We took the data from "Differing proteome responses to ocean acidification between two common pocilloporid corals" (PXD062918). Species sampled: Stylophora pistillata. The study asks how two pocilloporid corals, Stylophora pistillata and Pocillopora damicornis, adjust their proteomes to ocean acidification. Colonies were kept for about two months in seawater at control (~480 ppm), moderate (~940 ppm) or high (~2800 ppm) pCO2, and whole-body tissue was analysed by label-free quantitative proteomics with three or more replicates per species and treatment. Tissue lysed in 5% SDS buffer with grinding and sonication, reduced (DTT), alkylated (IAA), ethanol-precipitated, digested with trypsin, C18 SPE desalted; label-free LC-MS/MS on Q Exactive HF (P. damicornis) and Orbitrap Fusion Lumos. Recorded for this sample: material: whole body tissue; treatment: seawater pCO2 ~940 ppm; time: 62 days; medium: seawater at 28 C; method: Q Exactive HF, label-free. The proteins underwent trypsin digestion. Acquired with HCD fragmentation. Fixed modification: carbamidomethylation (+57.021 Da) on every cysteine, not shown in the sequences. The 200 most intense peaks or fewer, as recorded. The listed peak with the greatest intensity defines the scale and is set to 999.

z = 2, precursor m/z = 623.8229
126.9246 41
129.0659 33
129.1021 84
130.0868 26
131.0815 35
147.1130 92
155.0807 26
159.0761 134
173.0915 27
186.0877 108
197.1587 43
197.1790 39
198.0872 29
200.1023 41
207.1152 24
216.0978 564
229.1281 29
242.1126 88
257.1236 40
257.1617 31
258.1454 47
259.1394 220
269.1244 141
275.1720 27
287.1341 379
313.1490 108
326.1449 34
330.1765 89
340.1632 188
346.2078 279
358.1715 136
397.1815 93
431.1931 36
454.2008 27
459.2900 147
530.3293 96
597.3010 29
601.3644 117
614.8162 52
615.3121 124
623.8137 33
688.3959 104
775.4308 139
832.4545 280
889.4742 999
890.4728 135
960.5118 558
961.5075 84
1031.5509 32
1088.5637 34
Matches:
1. TGGAAGGSSAAIAQK (secure, 99%)
Formula: C50H87N17O20; Theoretical neutral mass: 1245.6313 Da; Error: -0.1 ppm; Bond coverage: 13 of 14; Organism: Stylophora pistillata; Stretches of unproven order: T1-G2
Explained peaks: 129.0659 int. GA, 129.1021 y1-18, 130.0868 y1-17, 131.0815 a2, 147.1130 y1, 159.0761 b2, 186.0877 int. GGA, 198.0872 b3-18, 200.1023 int. AQ, 216.0978 b3, 257.1236 int. GGAA, 257.1617 y2-18, 258.1454 y2-17, 259.1394 a4, 269.1244 b4-18, 275.1720 y2, 287.1341 b4, 330.1765 a5, 340.1632 b5-18, 346.2078 y3, 358.1715 b5, 397.1815 b6-18, 454.2008 b7-18, 459.2900 y4, 530.3293 y5, 601.3644 y6, 614.8162 p-18(2+), 615.3121 p-17(2+), 688.3959 y7, 775.4308 y8, 832.4545 y9, 889.4742 y10, 890.4728 y10 M+1, 960.5118 y11, 961.5075 y11 M+1, 1031.5509 y12, 1088.5637 y13